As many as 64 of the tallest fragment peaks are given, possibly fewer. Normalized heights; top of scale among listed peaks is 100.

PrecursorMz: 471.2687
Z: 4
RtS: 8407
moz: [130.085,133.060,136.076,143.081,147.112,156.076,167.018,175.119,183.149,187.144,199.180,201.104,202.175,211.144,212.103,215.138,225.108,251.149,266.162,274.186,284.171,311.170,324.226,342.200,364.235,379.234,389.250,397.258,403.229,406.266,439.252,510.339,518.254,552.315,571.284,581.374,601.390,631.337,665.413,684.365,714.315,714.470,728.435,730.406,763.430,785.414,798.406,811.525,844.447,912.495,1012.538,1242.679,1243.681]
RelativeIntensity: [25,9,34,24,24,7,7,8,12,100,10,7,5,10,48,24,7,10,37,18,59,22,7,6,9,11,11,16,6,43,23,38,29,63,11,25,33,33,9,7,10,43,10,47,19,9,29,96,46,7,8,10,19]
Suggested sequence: AATLADRLDLNFALIHK (prob. 99%)
Formula: C85H140N24O24; Calculated mass: 1881.0472 Da; Precursor mass error: -0.8 ppm; Bond coverage: 8 of 16; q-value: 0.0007; From protein: Ribose-phosphate pyrophosphokinase 3 (PRS3, P38689); Protein positions: 180-196; Taxon: Saccharomyces cerevisiae; Precursor neutral mass: 1881.046 Da; Residues the ladder does not order: T3-L4, A5-N11
Assignments: {"130.085": "y1-NH3", "143.081": "b2", "147.112": "y1", "266.162": "y2-H2O", "284.171": "y2", "397.258": "y3", "510.339": "y4", "581.374": "y5", "728.435": "y6", "763.430": "y13²⁺"}

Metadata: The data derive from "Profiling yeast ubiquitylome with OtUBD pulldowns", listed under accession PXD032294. The sample was taken from Saccharomyces cerevisiae. Sample conditions: material: whole cell lysate, affinity pulldown eluate; medium: YPD; time: mid-exponential phase. Enzyme: trypsin. Recorded on Q Exactive.